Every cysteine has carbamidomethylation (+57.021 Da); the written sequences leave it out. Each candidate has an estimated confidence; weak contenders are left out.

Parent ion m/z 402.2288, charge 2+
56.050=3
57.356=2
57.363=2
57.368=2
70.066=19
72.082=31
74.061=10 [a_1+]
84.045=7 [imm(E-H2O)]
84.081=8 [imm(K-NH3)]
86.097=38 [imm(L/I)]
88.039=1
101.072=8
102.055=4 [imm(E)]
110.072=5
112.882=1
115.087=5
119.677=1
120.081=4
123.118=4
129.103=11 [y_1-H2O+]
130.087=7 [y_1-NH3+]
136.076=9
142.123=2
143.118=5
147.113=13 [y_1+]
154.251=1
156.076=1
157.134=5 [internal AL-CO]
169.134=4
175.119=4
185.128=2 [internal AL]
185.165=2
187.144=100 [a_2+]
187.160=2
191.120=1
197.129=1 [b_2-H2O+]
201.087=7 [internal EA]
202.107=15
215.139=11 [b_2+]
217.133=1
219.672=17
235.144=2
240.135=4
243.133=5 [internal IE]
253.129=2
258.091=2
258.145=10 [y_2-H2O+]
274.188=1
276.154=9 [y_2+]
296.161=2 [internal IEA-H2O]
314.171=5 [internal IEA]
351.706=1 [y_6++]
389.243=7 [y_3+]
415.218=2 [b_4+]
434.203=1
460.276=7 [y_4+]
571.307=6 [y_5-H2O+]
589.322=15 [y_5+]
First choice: TIEALEK
Assignment confidence: 0.99
Other candidates: none
Mods: none
Elemental formula: C35H62N8O13
Error: -0.7 ppm
Explained intensity: 64%
Backbone bonds with an ion: 6 of 6
Source protein: BcDNA.GH08860 (Tps1, Q9Y119)
Protein's organism: Drosophila melanogaster

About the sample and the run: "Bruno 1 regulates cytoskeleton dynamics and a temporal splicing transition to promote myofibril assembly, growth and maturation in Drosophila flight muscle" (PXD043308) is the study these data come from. This sample is of Drosophila melanogaster origin. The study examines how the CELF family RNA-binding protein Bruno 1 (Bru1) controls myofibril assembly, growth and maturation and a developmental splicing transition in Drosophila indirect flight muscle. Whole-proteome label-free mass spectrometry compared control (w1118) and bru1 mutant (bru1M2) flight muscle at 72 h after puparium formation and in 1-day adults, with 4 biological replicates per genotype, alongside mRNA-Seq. Experimental condition: material: flight muscle. Digestion protease: trypsin. Mass spectrometer: Q Exactive HF. Fragmentation method: HCD.